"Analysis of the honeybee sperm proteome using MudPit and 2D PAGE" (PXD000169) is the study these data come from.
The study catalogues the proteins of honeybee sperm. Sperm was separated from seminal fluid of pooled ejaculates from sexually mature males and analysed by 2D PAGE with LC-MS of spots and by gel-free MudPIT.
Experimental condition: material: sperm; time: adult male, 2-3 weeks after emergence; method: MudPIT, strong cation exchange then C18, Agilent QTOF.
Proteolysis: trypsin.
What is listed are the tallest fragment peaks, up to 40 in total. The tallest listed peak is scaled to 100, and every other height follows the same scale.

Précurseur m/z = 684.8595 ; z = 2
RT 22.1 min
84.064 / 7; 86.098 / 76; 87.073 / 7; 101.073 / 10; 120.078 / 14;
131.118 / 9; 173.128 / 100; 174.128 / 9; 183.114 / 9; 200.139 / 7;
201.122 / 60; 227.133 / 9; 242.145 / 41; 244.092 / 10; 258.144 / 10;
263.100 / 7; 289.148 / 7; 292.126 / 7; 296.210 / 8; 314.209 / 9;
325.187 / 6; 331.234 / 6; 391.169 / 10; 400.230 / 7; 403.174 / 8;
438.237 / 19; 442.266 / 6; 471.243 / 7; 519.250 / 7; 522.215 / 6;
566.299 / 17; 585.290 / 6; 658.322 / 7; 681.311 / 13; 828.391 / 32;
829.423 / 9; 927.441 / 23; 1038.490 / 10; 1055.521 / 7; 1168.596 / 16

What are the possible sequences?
{"SILQVFDQYQK": "99%"}

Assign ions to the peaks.
438.237 (y3+) | 566.299 (y4+) | 681.311 (y5+) | 828.391 (y6+) | 927.441 (y7+) | 1055.521 (y8+) | 1168.596 (y9+) | 201.122 (b2+) | 314.209 (b3+) | 442.266 (b4+) | 258.144 (y2-NH3+) | 1038.490 (y8-NH3+) | 519.250 (y8-H2O++) | 183.114 (b2-H2O+) | 173.128 (a2+) | 242.145 (int(LQ)) | 244.092 (int(DQ)) | 263.100 (int(FD)) | 292.126 (int(QY)) | 86.098 (immonium L/I) | 101.073 (immonium Q) | 174.128 (a2+ isotope)

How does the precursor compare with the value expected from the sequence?
m/z calculated: 684.8615. Resulting error: -3.0 ppm.